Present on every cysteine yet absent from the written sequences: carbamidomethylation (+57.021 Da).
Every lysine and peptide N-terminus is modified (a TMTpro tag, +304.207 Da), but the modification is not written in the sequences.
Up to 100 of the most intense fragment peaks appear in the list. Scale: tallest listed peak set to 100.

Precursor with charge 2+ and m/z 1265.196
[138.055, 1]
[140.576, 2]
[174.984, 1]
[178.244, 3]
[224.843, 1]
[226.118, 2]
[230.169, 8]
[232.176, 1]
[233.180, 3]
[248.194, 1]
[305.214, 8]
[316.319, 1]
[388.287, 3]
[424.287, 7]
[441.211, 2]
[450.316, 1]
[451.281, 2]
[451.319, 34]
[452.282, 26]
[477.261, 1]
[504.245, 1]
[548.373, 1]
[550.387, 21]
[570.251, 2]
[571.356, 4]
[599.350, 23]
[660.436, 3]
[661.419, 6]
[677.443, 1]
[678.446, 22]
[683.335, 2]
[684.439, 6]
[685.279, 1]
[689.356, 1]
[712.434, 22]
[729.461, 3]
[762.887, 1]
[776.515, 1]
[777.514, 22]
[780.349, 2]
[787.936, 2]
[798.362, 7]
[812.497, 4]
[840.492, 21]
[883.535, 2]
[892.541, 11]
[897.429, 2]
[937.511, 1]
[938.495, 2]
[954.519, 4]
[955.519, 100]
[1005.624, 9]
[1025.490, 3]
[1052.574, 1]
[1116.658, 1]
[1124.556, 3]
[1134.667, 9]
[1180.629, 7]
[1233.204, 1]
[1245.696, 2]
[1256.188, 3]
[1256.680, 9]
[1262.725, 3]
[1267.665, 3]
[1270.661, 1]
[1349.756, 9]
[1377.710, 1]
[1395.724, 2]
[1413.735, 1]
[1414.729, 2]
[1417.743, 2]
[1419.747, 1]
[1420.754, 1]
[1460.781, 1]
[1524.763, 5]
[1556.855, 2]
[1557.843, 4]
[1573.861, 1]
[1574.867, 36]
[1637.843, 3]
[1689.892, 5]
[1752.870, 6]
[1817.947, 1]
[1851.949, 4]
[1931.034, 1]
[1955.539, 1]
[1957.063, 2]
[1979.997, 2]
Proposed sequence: FFLQDPQSQELDVQVK (prob. 0.99)
Intensity explained: 86%
Bonds covered: 15 of 15
From protein: Extended synaptotagmin-1 (ESYT1, Q9BSJ8)
Peaks accounted for: 226.118 -> internal PQ, 305.214 -> tag ion, 424.287 -> a1, 441.211 -> internal PQSQ, 451.319 -> y1, 452.282 -> b1, 504.245 -> internal FLQD, 550.387 -> y2, 570.251 -> internal PQSQE, 571.356 -> a2, 599.350 -> b2, 660.436 -> y3-H2O, 661.419 -> y3-NH3, 678.446 -> y3, 683.335 -> internal PQSQEL, 684.439 -> a3, 712.434 -> b3, 777.514 -> y4, 787.936 -> y11 2+, 812.497 -> a4, 840.492 -> b4, 892.541 -> y5, 937.511 -> b5-H2O, 938.495 -> b5-NH3, 955.519 -> b5, 1005.624 -> y6, 1052.574 -> b6, 1116.658 -> y7-H2O, 1134.667 -> y7, 1180.629 -> b7, 1245.696 -> y8-NH3, 1256.188 -> precursor-H2O 2+, 1256.680 -> precursor-NH3 2+, 1262.725 -> y8, 1267.665 -> b8, 1349.756 -> y9, 1377.710 -> b9-H2O, 1395.724 -> b9, 1460.781 -> y10-NH3, 1524.763 -> b10, 1556.855 -> y11-H2O, 1557.843 -> y11-NH3, 1574.867 -> y11, 1637.843 -> b11, 1689.892 -> y12, 1752.870 -> b12, 1817.947 -> y13, 1851.949 -> b13, 1931.034 -> y14, 1979.997 -> b14

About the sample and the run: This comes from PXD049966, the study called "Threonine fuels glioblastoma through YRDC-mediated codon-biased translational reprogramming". The sample was sourced from Homo sapiens. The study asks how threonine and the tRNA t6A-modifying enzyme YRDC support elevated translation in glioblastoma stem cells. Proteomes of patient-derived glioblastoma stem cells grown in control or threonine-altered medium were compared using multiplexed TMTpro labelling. The sample: strain: GSC456; material: glioblastoma stem cells; health: glioblastoma; fraction: 04. Proteolysis: trypsin. Acquisition: HCD on Orbitrap Fusion Lumos.